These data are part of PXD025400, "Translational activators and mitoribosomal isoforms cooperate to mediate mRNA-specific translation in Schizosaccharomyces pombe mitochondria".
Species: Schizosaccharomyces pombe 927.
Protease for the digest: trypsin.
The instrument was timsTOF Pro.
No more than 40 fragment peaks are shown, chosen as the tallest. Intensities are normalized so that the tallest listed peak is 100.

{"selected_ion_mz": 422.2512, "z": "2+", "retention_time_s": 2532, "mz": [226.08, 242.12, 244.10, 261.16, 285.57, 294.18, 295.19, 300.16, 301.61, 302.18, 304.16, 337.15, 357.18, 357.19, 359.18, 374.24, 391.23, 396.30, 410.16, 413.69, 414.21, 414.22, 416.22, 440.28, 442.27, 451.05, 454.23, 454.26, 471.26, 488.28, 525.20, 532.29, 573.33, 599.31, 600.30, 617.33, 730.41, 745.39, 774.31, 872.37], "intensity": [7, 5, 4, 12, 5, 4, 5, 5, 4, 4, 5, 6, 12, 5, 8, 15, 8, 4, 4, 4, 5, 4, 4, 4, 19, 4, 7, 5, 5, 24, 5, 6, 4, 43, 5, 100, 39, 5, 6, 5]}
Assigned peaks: 261.16 y3 +GGK; 374.24 y4 +I; 488.28 y5 +N; 617.33 y6 +E; 730.41 y7 +I; 471.26 y5-NH3; 599.31 y6-H2O; 600.30 y6-NH3; 357.18 int IEN
Best hit: LIENIGGK (confidence 99%)
Modifications: none
Elemental formula: C37H66N10O12
Share of listed intensity explained: 60%
Backbone bonds with an ion: 5 of 7
Organism: Schizosaccharomyces pombe
Observed mass: 842.488 Da
Residues whose order the peaks leave open: G6-K8